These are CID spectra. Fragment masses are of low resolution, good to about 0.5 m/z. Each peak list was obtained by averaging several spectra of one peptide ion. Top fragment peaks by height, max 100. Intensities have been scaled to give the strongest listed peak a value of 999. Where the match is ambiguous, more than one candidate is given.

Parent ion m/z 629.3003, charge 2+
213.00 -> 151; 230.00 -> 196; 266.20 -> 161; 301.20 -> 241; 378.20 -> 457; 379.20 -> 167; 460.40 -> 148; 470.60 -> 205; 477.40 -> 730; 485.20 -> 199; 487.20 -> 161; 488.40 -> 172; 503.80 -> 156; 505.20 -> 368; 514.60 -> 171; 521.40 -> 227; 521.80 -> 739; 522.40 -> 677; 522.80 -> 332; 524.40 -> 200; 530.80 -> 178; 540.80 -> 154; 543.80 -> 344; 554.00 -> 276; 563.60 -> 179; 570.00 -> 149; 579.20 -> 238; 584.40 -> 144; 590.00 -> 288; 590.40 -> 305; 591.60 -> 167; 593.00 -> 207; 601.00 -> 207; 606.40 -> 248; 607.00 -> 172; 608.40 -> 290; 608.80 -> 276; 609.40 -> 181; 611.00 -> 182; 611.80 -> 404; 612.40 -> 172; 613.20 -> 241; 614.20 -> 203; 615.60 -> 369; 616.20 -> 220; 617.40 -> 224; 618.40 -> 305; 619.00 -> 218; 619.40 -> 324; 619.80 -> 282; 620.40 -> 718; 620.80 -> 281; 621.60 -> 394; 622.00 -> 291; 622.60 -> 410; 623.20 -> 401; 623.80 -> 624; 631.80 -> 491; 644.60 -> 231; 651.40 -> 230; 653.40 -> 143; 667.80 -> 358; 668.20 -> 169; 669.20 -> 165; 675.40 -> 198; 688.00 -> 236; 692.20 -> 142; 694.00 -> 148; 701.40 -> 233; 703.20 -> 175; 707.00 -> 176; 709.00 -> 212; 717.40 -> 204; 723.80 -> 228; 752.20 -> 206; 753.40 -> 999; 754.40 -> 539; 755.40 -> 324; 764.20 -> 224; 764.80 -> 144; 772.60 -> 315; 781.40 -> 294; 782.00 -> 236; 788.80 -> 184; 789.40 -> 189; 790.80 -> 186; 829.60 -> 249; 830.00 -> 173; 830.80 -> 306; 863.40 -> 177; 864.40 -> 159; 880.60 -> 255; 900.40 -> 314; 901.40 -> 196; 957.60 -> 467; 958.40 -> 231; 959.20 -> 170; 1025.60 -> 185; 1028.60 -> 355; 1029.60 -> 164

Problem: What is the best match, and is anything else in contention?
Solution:
  NDAGFYIVC[Carbamidomethyl]AK (99%)

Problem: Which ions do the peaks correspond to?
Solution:
y6 753.40
y4 477.40
precursor-H2O++ 620.40
y6 M+1 754.40
y8 957.60
y3 378.20
b5 505.20
y9 1028.60
y7 900.40
y5 590.40
b7 781.40
b3 301.20
y8 M+1 958.40
y7 M+1 901.40
b2 230.00
b8-NH3 863.40
b6 668.20
y3 M+1 379.20
y9 M+1 1029.60
b5-H2O 487.20
b2-NH3 213.00

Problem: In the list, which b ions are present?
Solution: b2, b3, b5, b6 and b7.

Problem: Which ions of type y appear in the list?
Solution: y3, y4, y5, y6, y7, y8 and y9.

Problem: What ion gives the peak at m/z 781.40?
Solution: Ion: b7. m/z: 781.40. Corresponds to the first 7 residues (NDAGFYI), charge 1+.